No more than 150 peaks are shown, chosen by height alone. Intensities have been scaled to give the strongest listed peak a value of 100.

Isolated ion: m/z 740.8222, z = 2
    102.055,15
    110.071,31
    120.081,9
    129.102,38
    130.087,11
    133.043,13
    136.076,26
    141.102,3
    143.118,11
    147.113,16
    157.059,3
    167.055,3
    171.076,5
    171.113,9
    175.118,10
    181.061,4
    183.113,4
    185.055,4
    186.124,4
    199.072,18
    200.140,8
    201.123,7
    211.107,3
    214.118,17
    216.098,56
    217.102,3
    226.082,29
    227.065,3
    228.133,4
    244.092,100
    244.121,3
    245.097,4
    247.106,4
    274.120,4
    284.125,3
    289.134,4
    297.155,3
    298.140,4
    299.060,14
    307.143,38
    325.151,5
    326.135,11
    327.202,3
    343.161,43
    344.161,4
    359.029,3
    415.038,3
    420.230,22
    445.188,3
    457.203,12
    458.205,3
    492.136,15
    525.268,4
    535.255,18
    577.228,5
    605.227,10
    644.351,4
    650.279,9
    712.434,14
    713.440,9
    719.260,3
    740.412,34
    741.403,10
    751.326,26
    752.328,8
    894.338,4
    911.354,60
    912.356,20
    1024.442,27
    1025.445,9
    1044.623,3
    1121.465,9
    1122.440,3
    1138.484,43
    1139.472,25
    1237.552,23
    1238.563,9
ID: NEVNIC[Carbamidomethyl]TDDLC[Carbamidomethyl]K
Confidence: 99%
Other candidates: none in contention
Precursor error: -2.4 ppm
Neutral mass: 1479.630 Da
Annotation: y1 (147.11), y2 (307.14), y3 (420.23), y4 (535.26), y5 (650.28), y6 (751.33), y7 (911.35), y8 (1024.44), y9 (1138.48), y10 (1237.55), b2 (244.09), b3 (343.16), b4 (457.20), y1-18 (129.10), y1-17 (130.09), y2-18 (289.13), y7-17 (894.34), y9-17 (1121.47), b2-18 (226.08), b2-17 (227.07), b3-18 (325.15), b3-17 (326.14), a2 (216.10), int. VN-28 (186.12), int. NI-28 (200.14), int. VN (214.12), int. NI (228.13), int. IC[Carbamidomethyl] (274.12), int. VNI (327.20), int. C[Carbamidomethyl]TDD (492.14), immonium E (102.06), immonium C(cam) (133.04), a2 13C (217.10), b2 13C (245.10), b3 13C (344.16), b4 13C (458.21), y6 13C (752.33), y7 13C (912.36), y8 13C (1025.45), y10 13C (1238.56)

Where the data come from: Origin (species): Dreissena polymorpha. Digest: trypsin. Spectra were acquired on Q Exactive HF.